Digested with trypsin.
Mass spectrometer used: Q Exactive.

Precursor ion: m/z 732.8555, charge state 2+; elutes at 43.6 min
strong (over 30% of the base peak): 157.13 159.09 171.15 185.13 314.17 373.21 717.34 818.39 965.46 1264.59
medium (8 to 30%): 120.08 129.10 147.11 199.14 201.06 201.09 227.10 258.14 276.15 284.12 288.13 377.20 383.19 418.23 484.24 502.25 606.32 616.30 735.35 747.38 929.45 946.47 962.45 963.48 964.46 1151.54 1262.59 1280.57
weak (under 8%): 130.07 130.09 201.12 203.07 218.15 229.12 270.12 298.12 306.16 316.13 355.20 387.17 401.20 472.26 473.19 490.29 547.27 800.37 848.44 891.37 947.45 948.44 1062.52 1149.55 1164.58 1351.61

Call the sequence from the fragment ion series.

The precursor's neutral mass is 1463.696 Da, given m/z 732.8555 and charge 2+.

y series | from C-terminus | start H2O + H+ (19.018):
y1 147.11: +128.09 = K
y2 276.15: +129.04 = E
y3 373.21: +97.06 = P
y4 502.25: +129.04 = E
y5 616.30: +114.05 = N
y6 717.34: +101.04 = T
y7 818.39: +101.05 = T
y8 965.46: +147.07 = F
y9 1151.54: +186.08 = W
y10 1280.57: +129.03 = E
y11 1351.61: +71.04 = A
The gap from the last y ion to the whole peptide (MH+) is 113.09, which corresponds to L/I

b ladder from the N-terminus, baseline proton = 1.007:
b2 185.13: +184.12 = a gap (could be A + L/I, in either order)
b3 314.17: +129.04 = E

The match is the peptide LAEWFTTNEPEK. Its calculated mass is 1463.693 Da. The mass differences alone cannot distinguish L from I.

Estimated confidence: confident, 99%
Ion assignments: 147.11 y1 | 276.15 y2 | 373.21 y3 | 502.25 y4 | 616.30 y5 | 717.34 y6 | 818.39 y7 | 965.46 y8 | 1151.54 y9 | 1280.57 y10 | 1351.61 y11 | 185.13 b2 | 314.17 b3 | 129.10 y1-H2O | 130.09 y1-NH3 | 258.14 y2-H2O | 355.20 y3-H2O | 484.24 y4-H2O | 800.37 y7-H2O | 947.45 y8-H2O | 948.44 y8-NH3 | 157.13 a2 | 201.09 int AE | 227.10 int EP | 288.13 int EW-CO | 298.12 int EW-H2O | 316.13 int EW | 120.08 Imm-F | 159.09 Imm-W